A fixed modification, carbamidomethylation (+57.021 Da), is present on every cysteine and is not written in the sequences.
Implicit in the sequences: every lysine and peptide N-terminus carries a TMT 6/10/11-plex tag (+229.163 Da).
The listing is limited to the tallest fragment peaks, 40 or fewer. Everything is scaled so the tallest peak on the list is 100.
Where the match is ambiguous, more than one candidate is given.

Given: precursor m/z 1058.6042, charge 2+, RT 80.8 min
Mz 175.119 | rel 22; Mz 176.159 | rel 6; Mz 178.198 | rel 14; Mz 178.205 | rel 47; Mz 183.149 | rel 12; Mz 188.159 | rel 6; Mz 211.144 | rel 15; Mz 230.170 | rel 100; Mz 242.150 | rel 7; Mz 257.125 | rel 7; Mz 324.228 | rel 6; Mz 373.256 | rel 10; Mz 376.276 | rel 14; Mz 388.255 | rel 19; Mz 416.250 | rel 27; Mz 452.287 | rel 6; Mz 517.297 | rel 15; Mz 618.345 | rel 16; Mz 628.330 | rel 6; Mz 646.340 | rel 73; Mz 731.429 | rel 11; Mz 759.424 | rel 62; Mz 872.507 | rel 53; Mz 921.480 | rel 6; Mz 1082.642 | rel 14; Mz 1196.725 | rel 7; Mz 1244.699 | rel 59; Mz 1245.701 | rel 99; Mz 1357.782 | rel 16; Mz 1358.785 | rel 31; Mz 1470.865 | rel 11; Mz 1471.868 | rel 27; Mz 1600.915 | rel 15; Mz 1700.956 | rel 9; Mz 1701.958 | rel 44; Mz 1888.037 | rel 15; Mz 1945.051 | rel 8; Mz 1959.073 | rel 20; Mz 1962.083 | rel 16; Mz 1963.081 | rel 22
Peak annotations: 175.119 [y1], 373.256 [y3], 921.480 [y7], 1244.699 [y10], 1357.782 [y11], 1470.865 [y12], 1700.956 [y14], 416.250 [b1], 517.297 [b2], 646.340 [b3], 759.424 [b4], 872.507 [b5], 1082.642 [b7], 628.330 [b3-H2O], 388.255 [a1], 618.345 [a3], 731.429 [a4], 183.149 [internal-LP-CO], 211.144 [internal-LP], 242.150 [internal-IQ], 257.125 [internal-QQ], 324.228 [internal-LLP], 452.287 [internal-PLIQ], 230.170 [intact tag]
Ranked matches:
1. WTELLPLIQQYEVVR (very strong)
Formula: C97[13C]4H159N22[15N]O26
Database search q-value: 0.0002
Organism: Mus musculus
Observed mass: 2115.194 Da
Stretches of unproven order: P6-L7, Q9-E12

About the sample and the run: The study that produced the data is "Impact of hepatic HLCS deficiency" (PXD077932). Material from Mus musculus was analysed. Sample details: run type: fraction series; material: liver; genotype: Hlcs floxed; time: 24 h fasted; tmt mix: eGFP-injected control and iCre-injected Hlcs liver knockout; fraction: 12. enzyme=trypsin. The instrument in this experiment was Orbitrap Fusion Lumos; ions were fragmented by HCD.